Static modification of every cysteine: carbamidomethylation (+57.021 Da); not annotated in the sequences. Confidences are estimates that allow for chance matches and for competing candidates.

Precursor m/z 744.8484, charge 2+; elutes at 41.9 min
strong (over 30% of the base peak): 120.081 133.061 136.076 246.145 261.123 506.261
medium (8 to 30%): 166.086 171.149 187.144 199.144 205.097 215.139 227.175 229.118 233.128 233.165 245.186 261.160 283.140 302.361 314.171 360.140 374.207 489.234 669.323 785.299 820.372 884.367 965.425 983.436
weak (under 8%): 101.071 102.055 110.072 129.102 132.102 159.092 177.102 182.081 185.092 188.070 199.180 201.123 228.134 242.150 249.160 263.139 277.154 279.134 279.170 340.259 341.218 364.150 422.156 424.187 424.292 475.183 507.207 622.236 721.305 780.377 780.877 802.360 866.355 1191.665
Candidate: VVDFTEEYPYLN
Confidence in the match: 99%
Theoretical neutral mass: 1487.6820 Da
Error: +0.1 ppm
Bonds covered: 6 of 11
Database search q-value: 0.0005
Specificity: one end was not made by the enzyme
Annotation: y1 +N at 133.061; y2 +L at 246.145; y4 +PY at 506.261; y5 +Y at 669.323; b2 +VV at 199.144; b3 +D at 314.171; b7 at 820.372; b8 +Y at 983.436; y2-H2O at 228.134; y2-NH3 at 229.118; y4-NH3 at 489.234; b7-H2O at 802.360; b8-H2O at 965.425; a2 at 171.149; int. YP-CO at 233.128; int. YL-CO at 249.160; int. YP at 261.123; int. YL at 277.154; int. TEE at 360.140; int. DFT at 364.150; int. PYL at 374.207; int. EEY at 422.156; int. YPY at 424.187; int. FTEE at 507.207; immonium E at 102.055; immonium F at 120.081; immonium Y at 136.076

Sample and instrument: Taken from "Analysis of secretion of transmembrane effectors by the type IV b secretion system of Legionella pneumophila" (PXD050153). Sample species: Legionella pneumophila. Cleaved with trypsin. Fragmentation was carried out by HCD, with Q Exactive as the instrument.